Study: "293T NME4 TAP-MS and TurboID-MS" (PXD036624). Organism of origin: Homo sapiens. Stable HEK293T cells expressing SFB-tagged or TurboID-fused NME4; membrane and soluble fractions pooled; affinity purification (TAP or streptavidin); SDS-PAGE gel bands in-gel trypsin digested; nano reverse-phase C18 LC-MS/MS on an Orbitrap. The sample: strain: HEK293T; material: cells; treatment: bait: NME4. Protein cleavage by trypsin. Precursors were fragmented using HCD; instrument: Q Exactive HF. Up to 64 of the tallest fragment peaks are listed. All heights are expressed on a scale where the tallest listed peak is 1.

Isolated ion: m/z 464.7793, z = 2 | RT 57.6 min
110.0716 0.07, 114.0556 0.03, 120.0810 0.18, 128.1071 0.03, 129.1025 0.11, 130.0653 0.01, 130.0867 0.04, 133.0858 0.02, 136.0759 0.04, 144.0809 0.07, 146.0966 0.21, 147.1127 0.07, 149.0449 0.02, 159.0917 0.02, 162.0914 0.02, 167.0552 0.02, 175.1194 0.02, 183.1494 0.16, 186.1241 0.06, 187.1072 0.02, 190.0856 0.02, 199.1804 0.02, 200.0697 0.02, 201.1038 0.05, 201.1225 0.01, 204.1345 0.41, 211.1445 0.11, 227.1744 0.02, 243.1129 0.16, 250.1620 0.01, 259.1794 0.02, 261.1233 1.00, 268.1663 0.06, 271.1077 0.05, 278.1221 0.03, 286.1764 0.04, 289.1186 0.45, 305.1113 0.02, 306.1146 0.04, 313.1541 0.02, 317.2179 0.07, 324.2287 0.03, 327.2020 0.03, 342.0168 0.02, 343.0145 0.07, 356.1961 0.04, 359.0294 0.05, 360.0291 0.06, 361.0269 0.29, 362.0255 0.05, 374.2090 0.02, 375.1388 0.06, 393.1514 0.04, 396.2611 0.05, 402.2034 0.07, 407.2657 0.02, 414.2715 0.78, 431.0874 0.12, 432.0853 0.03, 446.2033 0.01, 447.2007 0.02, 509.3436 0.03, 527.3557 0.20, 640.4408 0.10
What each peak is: a(1) at 114.0556, F immonium at 120.0810, y(1)-H2O at 129.1025, y(1)-NH3 at 130.0867, y(1) at 147.1127, int. IP-CO at 183.1494, y(2)-H2O at 186.1241, y(2)-NH3 at 187.1072, int. LI-CO at 199.1804, y(2) at 204.1345, int. IP at 211.1445, int. LI at 227.1744, a(2) at 261.1233, int. PIG at 268.1663, b(2)-H2O at 271.1077, b(2) at 289.1186, y(3) at 317.2179, int. LIP at 324.2287, a(3) at 374.2090, y(4)-H2O at 396.2611, b(3) at 402.2034, y(4) at 414.2715, y(5) at 527.3557, y(6) at 640.4408
Call: [Delta:H(2)C(2)]-DFLIPIGK
Reliability: 0.85
Theoretical neutral mass: 927.5430 Da; Precursor error: +1.2 ppm; Explained intensity: 68%; Bonds covered: 6 of 7; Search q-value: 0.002